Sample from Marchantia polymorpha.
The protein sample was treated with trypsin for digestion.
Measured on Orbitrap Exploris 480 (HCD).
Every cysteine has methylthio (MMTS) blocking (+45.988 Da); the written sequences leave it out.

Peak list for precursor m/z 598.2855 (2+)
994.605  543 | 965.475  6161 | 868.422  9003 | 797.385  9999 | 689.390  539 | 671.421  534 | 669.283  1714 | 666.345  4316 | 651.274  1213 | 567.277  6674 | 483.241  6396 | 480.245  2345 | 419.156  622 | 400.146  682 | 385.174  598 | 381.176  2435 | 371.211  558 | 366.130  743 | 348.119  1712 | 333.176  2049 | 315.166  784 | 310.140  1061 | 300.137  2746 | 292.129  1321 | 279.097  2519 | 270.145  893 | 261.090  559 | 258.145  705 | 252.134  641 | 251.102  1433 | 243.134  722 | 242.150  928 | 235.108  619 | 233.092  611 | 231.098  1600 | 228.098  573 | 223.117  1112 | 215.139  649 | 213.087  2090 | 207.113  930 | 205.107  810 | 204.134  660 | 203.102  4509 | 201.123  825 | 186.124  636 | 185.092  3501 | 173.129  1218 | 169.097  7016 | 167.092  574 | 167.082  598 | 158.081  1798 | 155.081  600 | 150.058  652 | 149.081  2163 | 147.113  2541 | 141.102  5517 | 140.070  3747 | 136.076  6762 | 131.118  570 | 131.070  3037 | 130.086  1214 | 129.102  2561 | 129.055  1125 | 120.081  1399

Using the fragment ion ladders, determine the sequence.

With a charge of 2+, the precursor at m/z 598.2855 amounts to 1194.556 Da as a neutral molecule.

y ladder, starting at 19.018 for water plus a proton, read from the C-terminus:
y1 147.113: +128.095 = K
y(n) 333.176: +186.063 = possibly W, or A + D, or E + G
y(n) 480.245: +147.069 = F
y(n) 567.277: +87.032 = S
y(n) 666.345: +99.068 = V
y(n) 797.385: +131.040 = M
y(n) 868.422: +71.037 = A
y(n) 965.475: +97.053 = P
From the end of the y ladder to the whole peptide (MH+): 230.09 = possibly E + T

Together the steps give <230.09>PAMVSF<186.063>K, with each open stretch written as its mass.

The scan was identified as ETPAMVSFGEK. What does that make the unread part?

230.09: ET, 230.090 by calculation
186.063: GE, 186.064 by calculation
Calculated mass 1194.559 Da; observed 1194.556 Da.

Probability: 99%
Fragment assignments: imm F = 120.081 | y1-H2O = 129.102 | y1-NH3 = 130.086 | internal-PA-CO = 141.102 | y1 = 147.113 | internal-PA = 169.097 | a2 = 203.102 | internal-SF-CO = 207.113 | b2-H2O = 213.087 | b2 = 231.098 | internal-SF = 235.108 | internal-TPA-H2O = 252.134 | y2-H2O = 258.145 | internal-TPA = 270.145 | internal-SFG = 292.129 | internal-PAM = 300.137 | b3-H2O = 310.140 | y3-H2O = 315.166 | y3 = 333.176 | b4-H2O = 381.176 | y4 = 480.245 | y9²⁺ = 483.241 | y5 = 567.277 | y6 = 666.345 | y7 = 797.385 | y8 = 868.422 | y9 = 965.475